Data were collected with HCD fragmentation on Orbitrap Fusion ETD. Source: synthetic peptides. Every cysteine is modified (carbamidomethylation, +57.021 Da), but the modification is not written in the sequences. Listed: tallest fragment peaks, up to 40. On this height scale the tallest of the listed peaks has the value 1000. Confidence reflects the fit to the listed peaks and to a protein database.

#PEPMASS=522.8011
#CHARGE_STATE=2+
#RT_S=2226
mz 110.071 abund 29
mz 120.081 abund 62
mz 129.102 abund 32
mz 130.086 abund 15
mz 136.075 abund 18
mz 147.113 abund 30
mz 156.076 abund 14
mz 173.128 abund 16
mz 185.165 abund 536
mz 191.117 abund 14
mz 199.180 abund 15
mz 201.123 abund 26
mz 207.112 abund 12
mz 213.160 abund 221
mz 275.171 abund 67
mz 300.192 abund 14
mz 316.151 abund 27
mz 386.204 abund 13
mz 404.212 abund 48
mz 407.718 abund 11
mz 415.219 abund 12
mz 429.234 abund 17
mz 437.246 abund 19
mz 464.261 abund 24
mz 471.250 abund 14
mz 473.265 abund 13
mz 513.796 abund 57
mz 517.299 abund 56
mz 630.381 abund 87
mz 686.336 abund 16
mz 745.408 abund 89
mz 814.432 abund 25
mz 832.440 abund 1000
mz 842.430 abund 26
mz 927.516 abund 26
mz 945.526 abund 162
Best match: VLSDLLEGAK
How sure: 99%
Calculated mass: 1043.5863 Da
Mass error: +1.3 ppm
Share of listed intensity explained: 92%
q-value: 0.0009
Precursor neutral mass: 1043.588 Da
Fragment matches:
ion	m/z
y(1)-H2O	129.10
y(1)-NH3	130.09
y(1)	147.11
a(2)	185.17
y(2)-NH3	201.12
b(2)	213.16
y(3)	275.17
b(3)	300.19
internal-LSD	316.15
y(4)-H2O	386.20
y(4)	404.21
y(8)-H2O 2+	407.72
b(4)	415.22
internal-LSDL	429.23
y(9)-H2O 2+	464.26
internal-DLLE	471.25
y(9) 2+	473.27
precursor-H2O 2+	513.80
y(5)	517.30
y(6)	630.38
y(7)	745.41
y(8)-H2O	814.43
y(8)	832.44
y(9)-H2O	927.52
y(9)	945.53